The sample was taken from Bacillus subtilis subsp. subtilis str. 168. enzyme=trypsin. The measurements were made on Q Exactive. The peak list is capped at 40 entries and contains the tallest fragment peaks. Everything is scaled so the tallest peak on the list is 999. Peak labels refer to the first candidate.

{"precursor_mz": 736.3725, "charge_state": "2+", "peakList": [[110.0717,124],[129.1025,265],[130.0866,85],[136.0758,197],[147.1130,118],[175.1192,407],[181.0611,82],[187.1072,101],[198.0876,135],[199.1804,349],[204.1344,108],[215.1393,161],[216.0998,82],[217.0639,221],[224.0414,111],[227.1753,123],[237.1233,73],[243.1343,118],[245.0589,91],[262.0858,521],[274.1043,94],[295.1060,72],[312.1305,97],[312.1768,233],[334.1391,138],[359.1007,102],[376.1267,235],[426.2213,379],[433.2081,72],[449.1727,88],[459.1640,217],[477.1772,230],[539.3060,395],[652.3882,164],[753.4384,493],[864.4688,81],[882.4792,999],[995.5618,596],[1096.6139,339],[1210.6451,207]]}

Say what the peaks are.
175.1192: y1 +R; 312.1768: y2 +H; 426.2213: y3 +N; 539.3060: y4 +L; 652.3882: y5 +I; 753.4384: y6 +T; 882.4792: y7 +E; 995.5618: y8 +I; 1096.6139: y9 +T; 1210.6451: y10 +N; 262.0858: b2 +M(+15.99)N; 376.1267: b3 +N; 477.1772: b4 +T; 864.4688: y7-18; 198.0876: b2-64; 245.0589: b2-17; 312.1305: b3-64; 359.1007: b3-17; 459.1640: b4-18; 199.1804: int(IL-28); 215.1393: int(TI); 216.0998: int(NT); 227.1753: int(IL); 243.1343: int(IE); 110.0717: imm H

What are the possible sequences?
M(+15.99)NNTIETILNHR
Certainty: 0.99
Other candidates: n/a

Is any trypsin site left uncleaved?
No.

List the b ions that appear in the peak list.
b2, b3 and b4.

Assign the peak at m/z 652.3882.
Peak m/z 652.3882 -> y5: the last 5 residues (ILNHR), charge 1+.

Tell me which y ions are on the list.
y1, y2, y3, y4, y5, y6, y7, y8, y9 and y10.